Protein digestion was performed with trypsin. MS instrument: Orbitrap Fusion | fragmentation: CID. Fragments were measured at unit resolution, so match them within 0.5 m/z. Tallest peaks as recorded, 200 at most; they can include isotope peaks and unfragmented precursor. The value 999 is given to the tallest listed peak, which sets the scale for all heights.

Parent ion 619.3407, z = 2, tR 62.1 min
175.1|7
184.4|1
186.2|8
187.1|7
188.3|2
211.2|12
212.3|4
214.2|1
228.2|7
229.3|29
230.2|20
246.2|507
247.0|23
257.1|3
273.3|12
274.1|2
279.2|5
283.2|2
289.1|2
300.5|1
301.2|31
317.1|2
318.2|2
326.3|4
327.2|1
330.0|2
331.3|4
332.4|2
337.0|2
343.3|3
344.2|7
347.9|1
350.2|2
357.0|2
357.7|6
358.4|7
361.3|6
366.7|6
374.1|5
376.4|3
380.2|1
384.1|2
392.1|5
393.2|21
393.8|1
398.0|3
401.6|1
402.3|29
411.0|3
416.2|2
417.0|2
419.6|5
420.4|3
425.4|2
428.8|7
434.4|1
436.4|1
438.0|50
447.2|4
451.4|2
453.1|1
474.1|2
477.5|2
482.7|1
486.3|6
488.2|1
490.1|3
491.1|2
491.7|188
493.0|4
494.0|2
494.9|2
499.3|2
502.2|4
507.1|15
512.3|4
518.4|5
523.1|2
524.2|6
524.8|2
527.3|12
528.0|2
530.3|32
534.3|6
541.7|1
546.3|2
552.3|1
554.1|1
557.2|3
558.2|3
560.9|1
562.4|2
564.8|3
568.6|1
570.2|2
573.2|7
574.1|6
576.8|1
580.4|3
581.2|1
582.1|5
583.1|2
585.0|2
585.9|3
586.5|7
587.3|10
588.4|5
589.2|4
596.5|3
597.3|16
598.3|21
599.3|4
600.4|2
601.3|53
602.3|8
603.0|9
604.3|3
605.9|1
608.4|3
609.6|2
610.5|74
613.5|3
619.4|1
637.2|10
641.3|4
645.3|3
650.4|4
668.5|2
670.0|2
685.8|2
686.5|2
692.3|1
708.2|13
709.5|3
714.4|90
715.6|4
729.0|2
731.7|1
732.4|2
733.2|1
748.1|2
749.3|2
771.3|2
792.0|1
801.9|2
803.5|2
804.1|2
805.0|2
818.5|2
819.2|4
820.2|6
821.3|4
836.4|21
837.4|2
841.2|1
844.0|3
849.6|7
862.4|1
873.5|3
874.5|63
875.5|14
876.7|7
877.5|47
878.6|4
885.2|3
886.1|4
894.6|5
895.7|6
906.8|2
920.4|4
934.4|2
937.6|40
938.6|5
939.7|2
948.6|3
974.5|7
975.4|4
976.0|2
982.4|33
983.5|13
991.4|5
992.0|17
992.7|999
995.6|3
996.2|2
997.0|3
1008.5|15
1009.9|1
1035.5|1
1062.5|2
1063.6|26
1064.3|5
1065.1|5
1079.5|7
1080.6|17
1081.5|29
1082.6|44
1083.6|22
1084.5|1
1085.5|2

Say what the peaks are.
246.2 [y2 +AR] | 836.4 [y7] | 937.6 [y8 +T] | 301.2 [b1 +[TMT6plex]-A] | 402.3 [b2 +T] | 530.3 [b3 +Q] | 601.3 [b4 +A] | 714.4 [b5 +L] | 877.5 [b6 +Y] | 992.7 [b7 +D] | 1063.6 [b8 +A] | 229.3 [y2-NH3] | 610.5 [parent-H2O 2+] | 602.3 [b4 isotope] | 715.6 [b5 isotope] | 837.4 [y7 isotope] | 878.6 [b6 isotope] | 938.6 [y8 isotope]

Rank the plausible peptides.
{"[TMT6plex]-ATQALYDAR": "99%"}

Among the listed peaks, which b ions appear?
b1, b2, b3, b4, b5, b6, b7 and b8.

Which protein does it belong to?
cysteine desulfurase (PAPYR_904, A0ABQ8UT33), residues 659 to 667 (not unique: other genes encoding it, 1).

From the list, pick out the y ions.
y2, y7 and y8.